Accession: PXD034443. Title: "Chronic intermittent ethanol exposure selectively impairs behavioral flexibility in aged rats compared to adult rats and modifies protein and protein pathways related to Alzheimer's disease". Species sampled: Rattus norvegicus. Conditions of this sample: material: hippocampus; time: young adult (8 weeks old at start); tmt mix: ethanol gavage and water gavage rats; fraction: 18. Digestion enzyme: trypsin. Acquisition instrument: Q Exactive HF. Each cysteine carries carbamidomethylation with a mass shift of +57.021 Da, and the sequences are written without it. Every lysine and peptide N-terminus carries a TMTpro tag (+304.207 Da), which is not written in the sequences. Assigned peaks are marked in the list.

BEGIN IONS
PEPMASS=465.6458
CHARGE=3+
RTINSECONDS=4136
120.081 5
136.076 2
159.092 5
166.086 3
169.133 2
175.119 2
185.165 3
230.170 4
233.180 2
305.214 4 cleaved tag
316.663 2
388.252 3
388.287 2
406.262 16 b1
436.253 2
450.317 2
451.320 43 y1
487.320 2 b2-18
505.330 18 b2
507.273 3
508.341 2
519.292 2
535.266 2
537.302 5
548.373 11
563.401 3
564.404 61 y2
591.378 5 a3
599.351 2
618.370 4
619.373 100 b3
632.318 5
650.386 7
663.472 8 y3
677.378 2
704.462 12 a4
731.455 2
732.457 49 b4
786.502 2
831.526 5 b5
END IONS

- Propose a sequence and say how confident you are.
  TVNLVLK (confidence 0.98)

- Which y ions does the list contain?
  y1, y2 and y3.